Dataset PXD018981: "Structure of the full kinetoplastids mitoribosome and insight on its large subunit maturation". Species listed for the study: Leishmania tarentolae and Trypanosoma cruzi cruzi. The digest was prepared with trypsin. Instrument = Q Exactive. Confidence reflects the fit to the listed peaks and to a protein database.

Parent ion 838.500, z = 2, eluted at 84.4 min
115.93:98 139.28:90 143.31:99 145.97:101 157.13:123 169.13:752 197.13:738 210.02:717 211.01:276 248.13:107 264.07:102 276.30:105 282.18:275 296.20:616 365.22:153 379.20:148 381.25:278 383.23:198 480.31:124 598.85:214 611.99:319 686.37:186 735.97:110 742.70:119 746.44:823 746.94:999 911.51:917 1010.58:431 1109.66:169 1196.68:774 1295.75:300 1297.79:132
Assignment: ALPVVSVVPKHVATMK [very high]
PTMs: none | Share of listed intensity explained: 76% | Cleavages seen: 9 of 15 | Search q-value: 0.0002 | Order taken from the database: A1-L2, P9-K10, H11-A13, T14-K16
Matched peaks: {"379.20": "y3", "686.37": "y6", "911.51": "y8", "1010.58": "y9", "1109.66": "y10", "1196.68": "y11", "598.85": "y11^2", "1295.75": "y12", "746.44": "y14^2", "282.18": "b3", "381.25": "b4", "1297.79": "b13", "157.13": "a2", "169.13": "int(PV-CO)", "197.13": "int(PV)", "296.20": "int(PVV)", "383.23": "int(PVVS)", "746.94": "y14^2 isotope"}